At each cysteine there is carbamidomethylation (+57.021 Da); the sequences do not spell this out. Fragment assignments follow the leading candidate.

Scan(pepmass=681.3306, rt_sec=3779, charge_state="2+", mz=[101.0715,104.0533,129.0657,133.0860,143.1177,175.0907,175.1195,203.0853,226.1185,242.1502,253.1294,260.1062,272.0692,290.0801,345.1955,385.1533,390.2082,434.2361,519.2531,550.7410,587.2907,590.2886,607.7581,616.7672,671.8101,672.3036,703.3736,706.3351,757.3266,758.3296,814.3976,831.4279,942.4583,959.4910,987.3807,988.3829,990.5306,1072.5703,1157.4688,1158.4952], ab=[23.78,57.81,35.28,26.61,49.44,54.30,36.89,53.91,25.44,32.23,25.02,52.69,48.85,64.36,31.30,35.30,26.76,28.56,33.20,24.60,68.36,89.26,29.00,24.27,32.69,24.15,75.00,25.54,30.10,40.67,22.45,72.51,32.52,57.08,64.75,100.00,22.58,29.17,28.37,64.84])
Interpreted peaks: 175.1195 -> y1 +R, 390.2082 -> y3 +NT, 519.2531 -> y4 +E, 590.2886 -> y5 +A, 703.3736 -> y6 +L, 831.4279 -> y7 +Q, 959.4910 -> y8 +Q, 1072.5703 -> y9 +I, 290.0801 -> b2 +EC, 814.3976 -> y7-NH3, 942.4583 -> y8-NH3, 272.0692 -> b2-H2O, 385.1533 -> b3-H2O, 101.0715 -> imm. Q
Best hit: ECIQQLAENTR
Match confidence: very strong
Runners-up: none
Modifications: only the fixed ones; Calculated monoisotopic mass: 1360.6405 Da; Bond coverage: 8 of 10; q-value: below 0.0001

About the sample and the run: Biological source: Mus musculus. The sample: strain: LLCsr; tumor type: lung cancer; extract: membrane-enriched fraction. Enzyme: trypsin. The fragmentation method was HCD, and the measurements were made on Q Exactive.